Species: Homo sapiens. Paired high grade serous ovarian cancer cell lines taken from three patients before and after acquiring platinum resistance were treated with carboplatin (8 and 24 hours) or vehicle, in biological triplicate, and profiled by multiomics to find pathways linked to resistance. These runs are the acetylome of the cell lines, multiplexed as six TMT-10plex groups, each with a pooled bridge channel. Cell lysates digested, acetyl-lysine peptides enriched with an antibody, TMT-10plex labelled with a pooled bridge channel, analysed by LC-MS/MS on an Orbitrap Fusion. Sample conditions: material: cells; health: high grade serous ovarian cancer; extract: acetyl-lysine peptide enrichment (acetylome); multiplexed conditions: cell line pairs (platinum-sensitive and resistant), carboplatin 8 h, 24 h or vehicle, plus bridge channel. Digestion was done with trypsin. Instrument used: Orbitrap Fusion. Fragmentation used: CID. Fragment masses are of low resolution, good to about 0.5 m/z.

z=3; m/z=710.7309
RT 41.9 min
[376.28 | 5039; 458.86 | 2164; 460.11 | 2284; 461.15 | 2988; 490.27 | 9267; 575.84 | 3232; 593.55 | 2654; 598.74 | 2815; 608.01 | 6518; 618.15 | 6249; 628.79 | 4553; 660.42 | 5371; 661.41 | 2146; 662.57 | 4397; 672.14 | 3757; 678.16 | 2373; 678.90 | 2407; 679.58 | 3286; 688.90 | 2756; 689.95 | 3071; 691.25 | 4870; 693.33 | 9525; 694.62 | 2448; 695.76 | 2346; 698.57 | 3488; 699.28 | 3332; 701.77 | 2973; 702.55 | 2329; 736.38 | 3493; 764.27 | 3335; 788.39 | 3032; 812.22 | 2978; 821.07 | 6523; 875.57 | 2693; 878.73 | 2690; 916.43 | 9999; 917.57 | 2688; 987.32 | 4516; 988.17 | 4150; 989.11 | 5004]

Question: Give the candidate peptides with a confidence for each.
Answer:
  [TMT6plex]-TTVQQEPLESGAK[Acetyl]NK[TMT6plex] 99%

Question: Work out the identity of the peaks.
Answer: 376.28 is y1 | 458.86 is b6++ | 490.27 is y2 | 608.01 is y9++ | 628.79 is b9++ | 660.42 is y3 | 661.41 is y3 isotope | 672.14 is b10++ or y10++ | 736.38 is y11++ or b12++ | 788.39 is y5 | 821.07 is b13++ | 875.57 is y6 | 916.43 is b6 | 917.57 is b6 isotope

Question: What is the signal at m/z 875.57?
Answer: The signal at m/z 875.57 is annotated y6: the last 6 residues (SGAKNK), charge 1+.

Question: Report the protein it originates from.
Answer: YLP motif-containing protein 1 (YLPM1, P49750), residues 258 to 272.

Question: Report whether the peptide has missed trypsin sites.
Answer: It has none.

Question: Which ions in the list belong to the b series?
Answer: b6, b9 and b13.